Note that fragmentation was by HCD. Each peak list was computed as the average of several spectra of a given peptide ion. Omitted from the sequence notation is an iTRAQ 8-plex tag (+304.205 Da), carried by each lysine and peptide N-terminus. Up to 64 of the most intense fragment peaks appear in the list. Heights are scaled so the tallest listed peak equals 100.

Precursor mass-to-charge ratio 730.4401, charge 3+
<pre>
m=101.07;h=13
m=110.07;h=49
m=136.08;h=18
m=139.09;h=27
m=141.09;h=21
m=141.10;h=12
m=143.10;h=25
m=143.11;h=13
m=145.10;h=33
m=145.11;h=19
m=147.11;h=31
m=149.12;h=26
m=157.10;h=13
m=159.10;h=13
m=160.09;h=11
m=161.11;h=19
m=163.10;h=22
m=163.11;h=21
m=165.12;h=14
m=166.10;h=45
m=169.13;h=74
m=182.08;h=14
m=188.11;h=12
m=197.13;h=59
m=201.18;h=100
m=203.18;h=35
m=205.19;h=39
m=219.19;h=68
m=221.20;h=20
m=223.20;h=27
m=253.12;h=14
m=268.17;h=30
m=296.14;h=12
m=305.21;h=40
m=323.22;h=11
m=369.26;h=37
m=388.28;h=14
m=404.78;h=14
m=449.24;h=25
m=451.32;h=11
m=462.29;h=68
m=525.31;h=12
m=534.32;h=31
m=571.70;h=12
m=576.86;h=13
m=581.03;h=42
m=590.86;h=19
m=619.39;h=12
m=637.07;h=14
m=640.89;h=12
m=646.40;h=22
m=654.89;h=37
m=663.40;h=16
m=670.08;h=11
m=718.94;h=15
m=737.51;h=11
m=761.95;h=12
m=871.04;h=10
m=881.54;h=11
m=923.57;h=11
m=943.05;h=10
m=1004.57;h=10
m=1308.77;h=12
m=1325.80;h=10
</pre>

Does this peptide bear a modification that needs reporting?
Modifications to report: none.

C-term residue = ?
Tyrosine, written Y.

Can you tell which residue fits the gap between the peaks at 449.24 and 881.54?
Taking the difference yields 432.30, in agreement with lysine (K) with an iTRAQ 8-plex tag, residue mass 432.30.

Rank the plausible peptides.
KADGSLQKPVAY
Confidence in the match: firm

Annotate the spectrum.
462.29 b3²⁺, 305.21 cleaved tag, 654.89 b7²⁺, 369.26 b1²⁺, 534.32 b5²⁺, 268.17 int(PVA), 449.24 y4, 590.86 b6²⁺, 136.08 imm. Y, 404.78 b2²⁺, 253.12 y2, 182.08 y1, 101.07 imm. Q, 525.31 b5-H2O²⁺, 1308.77 b7, 923.57 b3, 737.51 b1, 881.54 y5, 871.04 b8²⁺

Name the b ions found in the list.
b1, b2, b3, b5, b6, b7 and b8.

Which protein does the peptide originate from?
Oligopeptidase A (prlC, P27298), residues 432 to 443.

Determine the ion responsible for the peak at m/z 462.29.
For m/z 462.29, the assignment is b3²⁺: the first 3 residues (KAD), charge 2+.